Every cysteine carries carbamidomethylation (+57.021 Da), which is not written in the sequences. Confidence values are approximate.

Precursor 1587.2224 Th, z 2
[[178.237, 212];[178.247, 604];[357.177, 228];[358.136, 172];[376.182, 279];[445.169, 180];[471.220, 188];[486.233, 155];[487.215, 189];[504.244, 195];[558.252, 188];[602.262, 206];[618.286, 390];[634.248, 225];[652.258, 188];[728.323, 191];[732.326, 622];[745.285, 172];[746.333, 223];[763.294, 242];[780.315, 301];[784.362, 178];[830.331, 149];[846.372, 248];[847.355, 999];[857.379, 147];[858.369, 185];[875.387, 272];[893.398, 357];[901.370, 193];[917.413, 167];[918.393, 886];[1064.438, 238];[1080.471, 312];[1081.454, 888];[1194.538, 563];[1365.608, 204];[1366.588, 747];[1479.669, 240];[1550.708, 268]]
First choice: FSTSNDQIISPASQM(+15.99)ALGDIYAN(+0.98)NNQNDK [0.80]; or FSTSNDQIISPASQM(+15.99)ALGDIYANN(+0.98)NQNDK [0.15]
Precursor neutral mass: 3172.430 Da
Ions assigned (top candidate): 357.177: int(DQI), 358.136: int(NDQ), 376.182: y3, 445.169: int(SNDQ), 471.220: int(NDQI), 486.233: y4-H2O, 487.215: y4-NH3, 504.244: y4, 602.262: int(PASQM(+15.99)A), 618.286: y5, 634.248: b6-H2O, 652.258: b6, 732.326: y6, 763.294: b7-NH3, 780.315: b7, 830.331: y7-NH3, 847.355: y7, 875.387: b8-H2O, 893.398: b8, 901.370: y8-NH3, 918.393: y8, 1064.438: y9-NH3, 1081.454: y9, 1194.538: y10, 1366.588: y12, 1479.669: y13, 1550.708: y14

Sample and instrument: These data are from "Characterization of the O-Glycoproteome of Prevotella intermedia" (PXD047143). Taxon: Prevotella intermedia ATCC 25611 = DSM 20706. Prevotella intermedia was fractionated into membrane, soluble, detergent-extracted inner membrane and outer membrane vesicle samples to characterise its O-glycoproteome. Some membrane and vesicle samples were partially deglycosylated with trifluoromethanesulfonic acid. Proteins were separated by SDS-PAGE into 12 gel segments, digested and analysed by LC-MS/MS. The sample: strain: ATCC 25611. The proteins had been digested by trypsin. Fragmentation by HCD; spectra measured on Orbitrap Fusion Lumos.